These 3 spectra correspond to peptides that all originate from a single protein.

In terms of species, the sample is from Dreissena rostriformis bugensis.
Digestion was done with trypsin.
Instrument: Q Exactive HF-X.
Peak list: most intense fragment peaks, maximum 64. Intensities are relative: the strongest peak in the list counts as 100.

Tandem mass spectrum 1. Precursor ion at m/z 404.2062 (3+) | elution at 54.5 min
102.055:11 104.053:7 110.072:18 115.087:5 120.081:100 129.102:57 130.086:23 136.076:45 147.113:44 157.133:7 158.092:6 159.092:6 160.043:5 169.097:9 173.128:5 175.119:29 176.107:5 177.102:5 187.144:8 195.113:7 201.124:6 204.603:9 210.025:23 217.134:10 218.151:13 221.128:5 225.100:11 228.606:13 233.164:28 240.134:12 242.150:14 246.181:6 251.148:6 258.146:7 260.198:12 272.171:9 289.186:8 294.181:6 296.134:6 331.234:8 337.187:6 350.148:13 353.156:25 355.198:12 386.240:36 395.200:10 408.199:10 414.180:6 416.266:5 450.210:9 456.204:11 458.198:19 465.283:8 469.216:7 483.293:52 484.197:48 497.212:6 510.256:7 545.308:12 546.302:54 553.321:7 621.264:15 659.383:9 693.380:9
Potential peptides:
1. SHAGMPFPPAAK (confidence 0.99)
Fragment matches:
mz,ion
147.113,y1
218.151,y2
289.186,y3
386.240,y4
483.293,y5
242.150,y5^2
225.100,b2
296.134,b3
353.156,b4
484.197,b5
129.102,y1-H2O
130.086,y1-NH3
201.124,y2-NH3
456.204,a5
169.097,int(PA)
195.113,int(PP)
240.134,int(PAA)
337.187,int(PPAA)
104.053,immonium M
110.072,immonium H
120.081,immonium F

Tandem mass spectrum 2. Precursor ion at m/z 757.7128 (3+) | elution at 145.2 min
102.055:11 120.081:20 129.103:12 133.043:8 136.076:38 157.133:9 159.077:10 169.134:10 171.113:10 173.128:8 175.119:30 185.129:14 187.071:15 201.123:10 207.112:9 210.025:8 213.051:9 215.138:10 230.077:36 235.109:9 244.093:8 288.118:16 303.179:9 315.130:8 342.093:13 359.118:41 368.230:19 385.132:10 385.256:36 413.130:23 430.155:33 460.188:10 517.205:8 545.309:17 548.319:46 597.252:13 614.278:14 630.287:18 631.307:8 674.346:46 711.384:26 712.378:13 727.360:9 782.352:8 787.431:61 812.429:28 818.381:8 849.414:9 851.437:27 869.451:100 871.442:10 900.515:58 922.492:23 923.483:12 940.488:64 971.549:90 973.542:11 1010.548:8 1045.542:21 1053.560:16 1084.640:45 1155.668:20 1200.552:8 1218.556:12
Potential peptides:
1. LGC(cam)EGLSTLTGELAGTYYPLR (confidence 0.99)
Fragment matches:
mz,ion
175.119,y1
385.256,y3
548.319,y4
711.384,y5
812.429,y6
869.451,y7
940.488,y8
1053.560,y9
171.113,b2
460.188,b4
517.205,b5
630.287,b6
818.381,b8
1218.556,b12
368.230,y3-NH3
851.437,y7-H2O
922.492,y8-H2O
1200.552,b12-H2O
288.118,int(TGE)
102.055,immonium E
133.043,immonium C(cam)
136.076,immonium Y

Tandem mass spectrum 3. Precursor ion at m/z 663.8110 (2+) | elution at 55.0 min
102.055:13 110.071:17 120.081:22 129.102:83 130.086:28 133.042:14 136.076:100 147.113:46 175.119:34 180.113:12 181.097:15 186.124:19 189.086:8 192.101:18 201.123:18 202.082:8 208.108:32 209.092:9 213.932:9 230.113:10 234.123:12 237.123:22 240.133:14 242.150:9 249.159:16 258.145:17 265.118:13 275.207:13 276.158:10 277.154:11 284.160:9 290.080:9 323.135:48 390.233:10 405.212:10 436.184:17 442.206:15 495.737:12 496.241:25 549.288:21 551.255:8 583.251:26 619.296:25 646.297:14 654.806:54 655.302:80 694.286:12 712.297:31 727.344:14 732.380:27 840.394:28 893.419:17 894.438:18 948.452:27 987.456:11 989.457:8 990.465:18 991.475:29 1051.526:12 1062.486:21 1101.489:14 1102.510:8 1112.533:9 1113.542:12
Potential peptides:
1. QPNFKEFC(cam)EK (confidence 0.99)
Fragment matches:
mz,ion
147.113,y1
276.158,y2
436.184,y3
583.251,y4
712.297,y5
840.394,y6
987.456,y7
1101.489,y8
551.255,y8^2
129.102,y1-H2O
130.086,y1-NH3
258.145,y2-H2O
694.286,y5-H2O
208.108,b2-H2O
209.092,b2-NH3
323.135,b3-NH3
727.344,b6-NH3
654.806,p-H2O^2
655.302,p-NH3^2
405.212,int(FKE)
102.055,immonium E
120.081,immonium F
133.042,immonium C(cam)

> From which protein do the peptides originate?
Arginine kinase (DPMN_045310, A0A9D4I1A3, Dreissena polymorpha).

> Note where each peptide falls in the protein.
SHAGMPFPPAAK (183-194), LGCEGLSTLTGELAGTYYPLR (204-224), QPNFKEFCEK (699-708).

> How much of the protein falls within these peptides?
Together they cover 43 out of 765 residues (6%).